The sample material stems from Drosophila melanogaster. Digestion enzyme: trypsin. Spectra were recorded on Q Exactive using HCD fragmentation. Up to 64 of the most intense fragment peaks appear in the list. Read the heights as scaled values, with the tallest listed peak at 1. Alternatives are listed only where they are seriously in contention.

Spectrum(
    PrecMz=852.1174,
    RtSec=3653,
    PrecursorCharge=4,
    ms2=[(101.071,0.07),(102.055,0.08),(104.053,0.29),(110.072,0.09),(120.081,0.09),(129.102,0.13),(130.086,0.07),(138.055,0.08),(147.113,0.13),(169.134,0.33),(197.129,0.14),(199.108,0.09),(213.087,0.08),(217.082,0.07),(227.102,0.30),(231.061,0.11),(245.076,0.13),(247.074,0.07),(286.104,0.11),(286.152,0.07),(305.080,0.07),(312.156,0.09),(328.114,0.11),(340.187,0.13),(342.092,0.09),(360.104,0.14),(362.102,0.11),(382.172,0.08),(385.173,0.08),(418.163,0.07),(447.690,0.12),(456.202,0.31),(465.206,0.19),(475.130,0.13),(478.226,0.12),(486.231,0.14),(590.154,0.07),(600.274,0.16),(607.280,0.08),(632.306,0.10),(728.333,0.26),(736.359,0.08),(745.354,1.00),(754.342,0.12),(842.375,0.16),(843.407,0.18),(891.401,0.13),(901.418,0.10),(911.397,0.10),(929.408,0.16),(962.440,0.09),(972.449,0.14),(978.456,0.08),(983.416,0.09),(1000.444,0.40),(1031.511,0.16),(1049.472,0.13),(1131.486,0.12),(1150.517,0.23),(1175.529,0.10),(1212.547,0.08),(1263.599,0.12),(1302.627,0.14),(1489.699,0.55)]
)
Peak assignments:
- 745.354: y13^2
- 1489.699: y13
- 1000.444: b9
- 169.134: PV-28 internal
- 456.202: b8-18^2
- 227.102: PE internal
- 104.053: M immonium
- 728.333: b6
- 1150.517: y10
- 465.206: b8^2
- 843.407: y15^2
- 842.375: b7
- 929.408: b8
- 600.274: b5
- 972.449: a9
- 197.129: PV internal
- 360.104: DDE internal
- 486.231: b4
- 147.113: y1
- 340.187: PEI internal
- 891.401: y7
- 475.130: DDED internal
- 245.076: DE internal
- 129.102: y1-18
- 1049.472: y9
- 1131.486: b10
- 754.342: y6
- 1263.599: y11
- 328.114: DDP internal
- 362.102: MDD internal
- 231.061: DD internal
- 632.306: y11^2
- 911.397: b8-18
- 901.418: a8
- 962.440: y8
- 983.416: b9-17
- 199.108: PE-28 internal
- 120.081: F immonium
- 342.092: DDE-18 internal
- 312.156: DPV internal
- 110.072: H immonium
- 102.055: a1
- 607.280: y5
- 213.087: DP internal
- 130.086: y1-17
- 217.082: DE-28 internal
- 286.152: b2
- 101.071: Q immonium
- 247.074: MD internal
Top candidate: ERAENQNSAMDDEDDPVPEITSAHFEEAMK (99%)
Mass error: -0.1 ppm; Share of listed intensity explained: 85%; Bond coverage: 18 of 29; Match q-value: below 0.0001; From protein: vesicle-fusing ATPase (TER94, A0A0B4LFZ4)